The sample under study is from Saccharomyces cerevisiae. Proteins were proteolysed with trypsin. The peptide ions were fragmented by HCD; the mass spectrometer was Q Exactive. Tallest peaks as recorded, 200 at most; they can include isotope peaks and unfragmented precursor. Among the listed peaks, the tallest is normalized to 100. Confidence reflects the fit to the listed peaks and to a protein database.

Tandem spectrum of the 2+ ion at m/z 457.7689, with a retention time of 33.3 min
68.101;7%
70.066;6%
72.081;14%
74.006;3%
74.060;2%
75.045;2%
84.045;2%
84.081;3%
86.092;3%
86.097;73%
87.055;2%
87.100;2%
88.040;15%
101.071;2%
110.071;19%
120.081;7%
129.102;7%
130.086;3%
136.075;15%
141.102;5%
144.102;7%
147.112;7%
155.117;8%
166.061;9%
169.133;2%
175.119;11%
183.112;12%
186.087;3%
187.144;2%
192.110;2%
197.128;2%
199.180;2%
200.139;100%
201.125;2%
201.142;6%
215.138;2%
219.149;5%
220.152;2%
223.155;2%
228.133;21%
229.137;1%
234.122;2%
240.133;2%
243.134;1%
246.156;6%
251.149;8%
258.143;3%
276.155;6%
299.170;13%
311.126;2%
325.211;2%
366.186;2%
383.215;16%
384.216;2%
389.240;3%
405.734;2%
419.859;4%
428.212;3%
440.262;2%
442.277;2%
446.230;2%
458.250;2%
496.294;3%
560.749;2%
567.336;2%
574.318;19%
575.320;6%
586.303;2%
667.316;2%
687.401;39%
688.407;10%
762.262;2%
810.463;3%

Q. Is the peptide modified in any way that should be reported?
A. Negative.

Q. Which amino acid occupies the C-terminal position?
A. K = lysine.

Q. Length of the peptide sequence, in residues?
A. Its length is 8 residues.

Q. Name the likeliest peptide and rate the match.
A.
#1 NIIGQIEK: fairly high

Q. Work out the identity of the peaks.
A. immonium E-H2O at 84.045, immonium K-NH3 at 84.081, immonium L/I at 86.097, a1 at 87.055, immonium L/I M+1 at 87.100, immonium Q at 101.071, y1-H2O at 129.102, y1-NH3 at 130.086, y1 at 147.112, int GQ at 186.087, a2 at 200.139, a2 M+1 at 201.142, int IE-CO at 215.138, b2 at 228.133, b2 M+1 at 229.137, int IE at 243.134, y2-H2O at 258.143, y2 at 276.155, int IGQ at 299.170, y3 at 389.240, int GQIE at 428.212, y5 at 574.318, y5 M+1 at 575.320, y6 at 687.401, y6 M+1 at 688.407

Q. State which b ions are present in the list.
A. b2.